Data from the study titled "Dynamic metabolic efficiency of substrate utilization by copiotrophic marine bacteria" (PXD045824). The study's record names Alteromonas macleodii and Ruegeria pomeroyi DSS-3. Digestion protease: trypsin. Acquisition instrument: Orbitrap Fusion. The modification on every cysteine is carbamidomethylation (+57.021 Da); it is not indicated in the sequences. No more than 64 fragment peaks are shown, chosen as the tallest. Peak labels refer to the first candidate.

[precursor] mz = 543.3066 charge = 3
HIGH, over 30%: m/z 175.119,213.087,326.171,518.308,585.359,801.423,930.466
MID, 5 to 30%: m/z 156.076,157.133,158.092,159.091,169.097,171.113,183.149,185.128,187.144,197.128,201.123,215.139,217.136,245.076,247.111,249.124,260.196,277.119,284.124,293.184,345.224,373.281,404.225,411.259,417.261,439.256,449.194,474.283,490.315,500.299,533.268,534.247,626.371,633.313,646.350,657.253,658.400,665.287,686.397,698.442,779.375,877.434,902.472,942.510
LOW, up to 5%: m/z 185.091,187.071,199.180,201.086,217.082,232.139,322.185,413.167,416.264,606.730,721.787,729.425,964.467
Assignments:
  260.196 y2 +IK
  373.281 y3 +L
  187.144 y3++
  585.359 y5 +PD
  293.184 y5++
  698.442 y6 +I
  942.510 y8 +DE
  417.261 b3 +RLF
  518.308 b4 +T
  686.397 b6 +PA
  801.423 b7 +D
  930.466 b8 +E
  500.299 b4-H2O
  490.315 a4
  658.400 a6
  902.472 a8
  169.097 internal-PA
  185.091 internal-PD-CO
  187.071 internal-AD
  213.087 internal-PD
  217.082 internal-DE-CO
  245.076 internal-DE
  249.124 internal-FT
  284.124 internal-PAD
  326.171 internal-IPD
  413.167 internal-PADE
  439.256 internal-IPDL
Assignment: RLFTPADEIPDLIK (99%)
Modified residues: none
Molecular formula: C75H122N18O22
Explained intensity: 65%
Observed mass: 1626.898 Da
Order not fixed by the main ion series: R1-F3, P5-A6, P10-D11, I13-K14